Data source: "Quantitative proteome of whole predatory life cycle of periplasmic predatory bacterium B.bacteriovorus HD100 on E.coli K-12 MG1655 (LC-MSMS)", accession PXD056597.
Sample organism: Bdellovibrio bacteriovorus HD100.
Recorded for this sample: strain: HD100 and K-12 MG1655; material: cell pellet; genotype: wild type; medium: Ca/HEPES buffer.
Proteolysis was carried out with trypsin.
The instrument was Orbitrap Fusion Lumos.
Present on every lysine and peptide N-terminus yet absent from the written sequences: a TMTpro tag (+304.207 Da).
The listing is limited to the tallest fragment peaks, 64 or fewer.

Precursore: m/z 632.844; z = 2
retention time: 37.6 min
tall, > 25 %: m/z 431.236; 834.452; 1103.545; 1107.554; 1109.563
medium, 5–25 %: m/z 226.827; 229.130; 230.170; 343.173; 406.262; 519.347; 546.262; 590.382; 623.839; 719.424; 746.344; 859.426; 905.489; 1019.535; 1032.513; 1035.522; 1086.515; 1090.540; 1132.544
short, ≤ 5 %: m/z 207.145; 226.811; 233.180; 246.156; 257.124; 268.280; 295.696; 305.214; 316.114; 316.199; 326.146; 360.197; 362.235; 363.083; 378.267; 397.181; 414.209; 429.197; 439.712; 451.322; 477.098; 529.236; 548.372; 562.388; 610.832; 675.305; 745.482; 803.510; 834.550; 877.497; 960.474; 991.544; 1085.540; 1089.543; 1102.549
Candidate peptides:
#1 TLAEDANAR (near certain)
Mods: only the fixed ones; Elemental formula: C46[13C]7H90N14[15N]2O19; Calculated mass: 1263.6744 Da; Cleavages seen: 7 of 8; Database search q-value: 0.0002; Protein's organism: Bdellovibrio bacteriovorus
Fragment matches: y2-NH3 (229.130); y2 (246.156); int(ANA) (257.124); intact tag (305.214); int(AED) (316.114); y3-NH3 (343.173); y3 (360.197); a1 (378.267); b1 (406.262); y4-NH3 (414.209); int(LAED) (429.197); y4 (431.236); b2 (519.347); y5-NH3 (529.236); y5 (546.262); a3 (562.388); b3 (590.382); p-H2O^2+ (623.839); y6 (675.305); b4 (719.424); y7 (746.344); b5 (834.452); y8 (859.426); a6 (877.497); b6 (905.489); b7 (1019.535)